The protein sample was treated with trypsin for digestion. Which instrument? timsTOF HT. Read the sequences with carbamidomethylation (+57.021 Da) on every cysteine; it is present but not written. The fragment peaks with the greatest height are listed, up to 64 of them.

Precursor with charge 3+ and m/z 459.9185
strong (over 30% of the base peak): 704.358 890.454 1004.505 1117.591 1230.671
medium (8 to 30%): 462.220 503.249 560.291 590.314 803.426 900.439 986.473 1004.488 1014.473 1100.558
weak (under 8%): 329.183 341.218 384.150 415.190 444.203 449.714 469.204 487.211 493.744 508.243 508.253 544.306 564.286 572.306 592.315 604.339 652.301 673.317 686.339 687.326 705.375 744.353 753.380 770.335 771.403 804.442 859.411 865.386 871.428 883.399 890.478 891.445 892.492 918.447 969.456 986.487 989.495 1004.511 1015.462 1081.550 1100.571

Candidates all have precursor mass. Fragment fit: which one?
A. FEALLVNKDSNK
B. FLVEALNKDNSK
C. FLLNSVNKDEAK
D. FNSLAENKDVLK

It's C: FLLNSVNKDEAK. Matched b and y ions: 2 for A, 2 for B, 8 for C and 1 for D.

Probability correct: 99%
Peak labels: y3-H2O (329.18), internal-LLN (341.22), y4 (462.22), y9-H2O^2 (493.74), y5-H2O (572.31), y5 (590.31), y6-NH3 (687.33), y6 (704.36), b7-NH3 (771.40), y7 (803.43), y8 (890.45), y9-H2O (986.49), y9 (1004.51), y10-NH3 (1100.56), y10 (1117.59), y11 (1230.67)